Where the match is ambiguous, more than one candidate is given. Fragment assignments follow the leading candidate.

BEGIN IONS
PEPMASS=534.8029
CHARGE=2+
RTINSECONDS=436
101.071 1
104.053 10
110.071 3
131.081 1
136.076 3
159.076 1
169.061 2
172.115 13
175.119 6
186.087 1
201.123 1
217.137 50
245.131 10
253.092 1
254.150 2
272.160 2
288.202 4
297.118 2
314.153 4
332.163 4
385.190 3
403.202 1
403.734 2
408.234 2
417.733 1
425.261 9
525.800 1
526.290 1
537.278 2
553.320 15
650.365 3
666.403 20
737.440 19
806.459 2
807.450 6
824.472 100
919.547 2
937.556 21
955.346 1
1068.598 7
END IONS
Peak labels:
m/z 175.119: y1
m/z 288.202: y2
m/z 425.261: y3
m/z 553.320: y4
m/z 666.403: y5
m/z 737.440: y6
m/z 824.472: y7
m/z 937.556: y8
m/z 245.131: b2
m/z 332.163: b3
m/z 403.202: b4
m/z 408.234: y3-NH3
m/z 806.459: y7-H2O
m/z 807.450: y7-NH3
m/z 403.734: y7-H2O^2
m/z 919.547: y8-H2O
m/z 314.153: b3-H2O
m/z 385.190: b4-H2O
m/z 217.137: a2
m/z 525.800: precursor-H2O^2
m/z 526.290: precursor-NH3^2
m/z 1068.598: precursor
m/z 131.081: internal SA-CO
m/z 159.076: internal SA
m/z 201.123: internal LS
m/z 254.150: internal LSA-H2O
m/z 272.160: internal LSA
m/z 101.071: imm(Q)
m/z 104.053: imm(M)
m/z 110.071: imm(H)
Leading candidate: MLSALQHLR
Est. probability: 0.99
Close rivals: none
Mods: none; Chemical formula: C46H81N15O12S; Monoisotopic mass: 1067.5910 Da; Backbone bonds with an ion: 8 of 8; Observed mass: 1067.591 Da

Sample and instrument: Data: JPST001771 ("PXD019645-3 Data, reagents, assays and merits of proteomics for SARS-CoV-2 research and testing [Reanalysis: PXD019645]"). Conditions of this sample: material: cells. Proteins were subjected to digestion with trypsin. The instrument in this experiment was Orbitrap Fusion Lumos.